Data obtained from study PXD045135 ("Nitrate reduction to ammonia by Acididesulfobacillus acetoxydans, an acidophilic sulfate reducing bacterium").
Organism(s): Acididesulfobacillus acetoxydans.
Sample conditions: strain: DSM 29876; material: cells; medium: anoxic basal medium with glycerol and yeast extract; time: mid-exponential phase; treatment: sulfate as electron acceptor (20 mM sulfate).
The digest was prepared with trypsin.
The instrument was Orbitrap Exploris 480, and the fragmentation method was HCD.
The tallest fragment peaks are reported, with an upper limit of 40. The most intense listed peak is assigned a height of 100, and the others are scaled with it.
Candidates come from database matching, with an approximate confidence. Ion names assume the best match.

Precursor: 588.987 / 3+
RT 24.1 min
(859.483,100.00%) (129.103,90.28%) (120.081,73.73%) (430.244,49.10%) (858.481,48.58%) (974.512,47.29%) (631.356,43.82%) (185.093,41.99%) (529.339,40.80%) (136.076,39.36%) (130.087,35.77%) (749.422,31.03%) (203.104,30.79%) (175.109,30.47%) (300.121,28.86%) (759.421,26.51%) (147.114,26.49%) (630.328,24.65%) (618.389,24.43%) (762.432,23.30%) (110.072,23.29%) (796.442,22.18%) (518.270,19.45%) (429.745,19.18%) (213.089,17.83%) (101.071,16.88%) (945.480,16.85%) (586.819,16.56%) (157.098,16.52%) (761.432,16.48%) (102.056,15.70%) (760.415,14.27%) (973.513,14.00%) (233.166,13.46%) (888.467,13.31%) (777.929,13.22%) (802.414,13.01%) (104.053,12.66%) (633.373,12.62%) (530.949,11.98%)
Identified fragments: {"101.071": "Q immonium", "102.056": "E immonium", "120.081": "F immonium", "129.103": "y1-H2O", "130.087": "y1-NH3", "136.076": "Y immonium", "147.114": "y1", "430.244": "y8-H2O^2", "518.270": "b4", "529.339": "y5", "631.356": "b5", "749.422": "y7", "759.421": "b6", "859.483": "y8-H2O", "888.467": "b7"}
Peptide matches:
1) VRDFLQEQGYPVSVK (0.99)
Mods: none
Formula: C80H125N21O24
Calculated mass: 1763.9206 Da
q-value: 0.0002
Protein's organism: Acididesulfobacillus acetoxydans
Observed mass: 1763.939 Da
Likely co-fragmented peptide: TTDPGALEMLK/2 at m/z 588.30, with b2 203.104, y5 633.373, y7 761.432, y8 858.481, y9 973.513